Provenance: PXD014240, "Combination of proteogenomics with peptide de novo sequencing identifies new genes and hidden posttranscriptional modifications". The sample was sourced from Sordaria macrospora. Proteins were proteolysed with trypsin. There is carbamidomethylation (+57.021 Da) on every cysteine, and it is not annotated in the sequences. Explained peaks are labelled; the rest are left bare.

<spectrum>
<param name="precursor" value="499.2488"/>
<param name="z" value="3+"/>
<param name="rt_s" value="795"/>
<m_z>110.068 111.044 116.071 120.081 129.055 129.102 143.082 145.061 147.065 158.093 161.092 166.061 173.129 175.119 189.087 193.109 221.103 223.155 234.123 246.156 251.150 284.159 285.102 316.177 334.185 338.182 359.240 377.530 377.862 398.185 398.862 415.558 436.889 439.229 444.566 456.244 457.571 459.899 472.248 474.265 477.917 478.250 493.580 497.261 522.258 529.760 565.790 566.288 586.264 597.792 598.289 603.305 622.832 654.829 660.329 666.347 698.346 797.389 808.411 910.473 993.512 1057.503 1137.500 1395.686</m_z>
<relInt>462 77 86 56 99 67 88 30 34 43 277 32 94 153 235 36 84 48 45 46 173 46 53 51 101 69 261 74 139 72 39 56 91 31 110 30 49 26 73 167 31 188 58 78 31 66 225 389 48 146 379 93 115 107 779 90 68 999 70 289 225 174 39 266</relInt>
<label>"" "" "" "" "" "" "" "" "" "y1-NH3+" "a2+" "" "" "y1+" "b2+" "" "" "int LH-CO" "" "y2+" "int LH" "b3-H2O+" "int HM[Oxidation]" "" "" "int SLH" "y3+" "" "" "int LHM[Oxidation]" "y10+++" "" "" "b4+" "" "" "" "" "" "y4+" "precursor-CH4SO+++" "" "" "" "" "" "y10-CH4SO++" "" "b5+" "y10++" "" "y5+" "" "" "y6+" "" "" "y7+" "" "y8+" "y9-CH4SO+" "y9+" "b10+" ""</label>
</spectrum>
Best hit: TSLHM[Oxidation]IHGEDIAR
Assignment confidence: very high
Runners-up: none found
PTMs: oxidation on M5; Calculated monoisotopic mass: 1494.7249 Da; Share of listed intensity explained: 54%; Bond coverage: 11 of 12; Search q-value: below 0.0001; Source protein: NAD(P)-binding domain-containing protein (SMACR_05872, A0A8S8ZKC5); Position in protein: 218-230; Taxon: Sordaria macrospora